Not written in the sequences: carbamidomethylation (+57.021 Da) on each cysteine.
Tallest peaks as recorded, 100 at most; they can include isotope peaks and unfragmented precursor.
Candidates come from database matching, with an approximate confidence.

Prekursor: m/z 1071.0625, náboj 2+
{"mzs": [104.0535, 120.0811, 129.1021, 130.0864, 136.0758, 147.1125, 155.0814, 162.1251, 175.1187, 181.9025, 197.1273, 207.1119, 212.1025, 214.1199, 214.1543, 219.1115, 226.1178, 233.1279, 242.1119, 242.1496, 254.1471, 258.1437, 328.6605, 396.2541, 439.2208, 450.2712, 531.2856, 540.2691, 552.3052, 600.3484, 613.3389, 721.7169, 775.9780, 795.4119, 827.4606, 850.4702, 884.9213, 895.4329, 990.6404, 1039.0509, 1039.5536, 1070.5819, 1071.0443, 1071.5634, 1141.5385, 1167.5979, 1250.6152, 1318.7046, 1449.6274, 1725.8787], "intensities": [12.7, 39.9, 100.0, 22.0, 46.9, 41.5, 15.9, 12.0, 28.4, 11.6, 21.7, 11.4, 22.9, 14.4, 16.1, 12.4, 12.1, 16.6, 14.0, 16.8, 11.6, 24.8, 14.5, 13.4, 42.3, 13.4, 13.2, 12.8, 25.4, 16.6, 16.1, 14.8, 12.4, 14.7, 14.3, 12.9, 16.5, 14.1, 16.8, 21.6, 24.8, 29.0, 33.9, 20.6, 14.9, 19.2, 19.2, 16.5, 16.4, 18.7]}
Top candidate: (-17.03)-QIKPYTLM(+15.99)SMVANLLYEK
Assignment confidence: 85%
Close rivals: (-17.03)-QIKPYTLMSM(+15.99)VANLLYEK (5%)
The fragments leave the site open.
Theoretical neutral mass: 2140.0948 Da
Precursor error: +7.3 ppm
Share of listed intensity explained: 42%
Bond coverage: 8 of 17
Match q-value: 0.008
Organism: Homo sapiens
Residues the ladder does not order: Q1-P4, T6-L7, S9-V11, A12-L14, Y16-E17
Annotated peaks (best match):
104.0535	imm M
129.1021	y1-H2O
130.0864	y1-NH3
136.0758	imm Y
147.1125	y1
197.1273	a2
207.1119	b2-H2O
258.1437	y2-H2O
439.2208	y3
450.2712	b4
552.3052	y4
613.3389	b5
795.4119	b14^2+
827.4606	b7
850.4702	y7
1167.5979	y10

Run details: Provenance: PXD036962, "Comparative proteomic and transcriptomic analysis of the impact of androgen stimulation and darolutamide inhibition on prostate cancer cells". The sample was taken from Homo sapiens. Recorded for this sample: strain: VCaP; material: prostate cancer cell line. Digested with trypsin. Instrument: Q Exactive Plus (fragmentation by HCD).